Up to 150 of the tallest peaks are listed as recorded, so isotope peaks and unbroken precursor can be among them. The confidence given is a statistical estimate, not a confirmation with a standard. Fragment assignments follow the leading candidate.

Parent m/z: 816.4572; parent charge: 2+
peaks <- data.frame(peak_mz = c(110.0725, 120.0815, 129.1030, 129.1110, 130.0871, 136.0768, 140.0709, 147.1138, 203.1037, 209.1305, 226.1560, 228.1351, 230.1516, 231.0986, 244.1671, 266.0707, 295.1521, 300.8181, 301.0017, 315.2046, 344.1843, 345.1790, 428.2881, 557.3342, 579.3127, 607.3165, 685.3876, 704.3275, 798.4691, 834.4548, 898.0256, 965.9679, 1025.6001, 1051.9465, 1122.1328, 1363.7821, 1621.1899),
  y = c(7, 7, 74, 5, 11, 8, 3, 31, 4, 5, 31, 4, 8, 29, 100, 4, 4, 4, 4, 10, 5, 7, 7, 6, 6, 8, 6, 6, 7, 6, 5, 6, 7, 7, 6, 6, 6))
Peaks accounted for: 147.11 is y1 +K; 244.17 is y2 +P; 315.20 is y3 +A; 428.29 is y4 +L; 557.33 is y5 +E; 685.39 is y6 +Q; 798.47 is y7 +I; 1025.60 is y9 +NL; 230.15 is b2 +KT; 345.18 is b3 +D; 607.32 is b5 +YV; 834.45 is b7 +NL; 129.10 is y1-H2O; 130.09 is y1-NH3; 226.16 is y2-H2O; 704.33 is b6-NH3; 228.14 is int(NL); 136.08 is immonium Y
Leading candidate: KTDYVNLIQELAPK (firm, 99%)
Modifications: none
Theoretical neutral mass: 1630.8930 Da
Precursor error: +4.2 ppm
Cleavages seen: 10 of 13
Taxon: Homo sapiens
Observed mass: 1630.900 Da
Residues the ladder does not order: K1-T2, Y4-V5, N6-L7

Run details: The biological material was derived from Homo sapiens. Spectra were acquired by HCD fragmentation.